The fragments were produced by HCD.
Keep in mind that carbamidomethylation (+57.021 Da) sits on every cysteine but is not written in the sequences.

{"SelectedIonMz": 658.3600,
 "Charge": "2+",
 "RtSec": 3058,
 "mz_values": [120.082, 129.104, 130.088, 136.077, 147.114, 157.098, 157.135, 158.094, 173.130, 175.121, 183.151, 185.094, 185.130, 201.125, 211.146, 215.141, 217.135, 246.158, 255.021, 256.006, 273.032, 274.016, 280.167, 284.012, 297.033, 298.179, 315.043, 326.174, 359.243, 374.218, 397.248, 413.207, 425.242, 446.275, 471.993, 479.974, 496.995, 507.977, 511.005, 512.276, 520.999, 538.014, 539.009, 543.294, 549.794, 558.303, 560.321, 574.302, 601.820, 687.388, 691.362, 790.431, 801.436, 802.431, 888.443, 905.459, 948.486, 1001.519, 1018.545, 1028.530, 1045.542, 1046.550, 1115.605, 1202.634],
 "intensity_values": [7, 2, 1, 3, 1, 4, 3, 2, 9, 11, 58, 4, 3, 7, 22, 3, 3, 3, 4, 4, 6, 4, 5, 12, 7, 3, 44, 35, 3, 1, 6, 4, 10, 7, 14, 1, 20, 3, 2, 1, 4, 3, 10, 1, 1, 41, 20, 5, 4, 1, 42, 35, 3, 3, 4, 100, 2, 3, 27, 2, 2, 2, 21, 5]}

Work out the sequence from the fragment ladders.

Taking the precursor at m/z 658.3600 with its charge of 2+, we get a neutral mass of 1314.705 Da.

Beginning at water plus a proton (19.018), read the y ions from the C-terminus:
y1 175.121: +156.103 = R
y2 246.158: +71.037 = A
y3 359.243: +113.085 = L/I
y4 446.275: +87.032 = S
y5 560.321: +114.046 = N
y6 691.362: +131.041 = M
y7 790.431: +99.069 = V
y8 905.459: +115.028 = D
y9 1018.545: +113.086 = L/I
y10 1115.605: +97.060 = P
y11 1202.634: +87.029 = S
Last y ion to MH+: 113.08 = L/I

b ions read from the N-terminal end; the starting point is a proton (1.007):
b2 201.125: +200.118 = a gap (could be L/I + S, or T + V, in either order)
b3 298.179: +97.054 = P

Record: peptide ISPIDVMNSIAR, matched; mass 1314.697 Da, calculated. Caveat: nothing in these steps tells L from I.

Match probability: 99%
Annotation:
157.098 → SP-CO internal
157.135 → IA-CO internal
158.094 → y1-NH3
173.130 → a2
175.121 → y1
183.151 → PI-CO internal
185.094 → SP internal
185.130 → IA internal
201.125 → b2
211.146 → PI internal
246.158 → y2
280.167 → b3-H2O
298.179 → b3
326.174 → PID internal
359.243 → y3
413.207 → SPID internal
425.242 → PIDV internal
446.275 → y4
543.294 → y5-NH3
549.794 → y10-NH3(2+)
558.303 → y10(2+)
560.321 → y5
601.820 → y11(2+)
691.362 → y6
790.431 → y7
905.459 → y8
1001.519 → y9-NH3
1018.545 → y9
1115.605 → y10
1202.634 → y11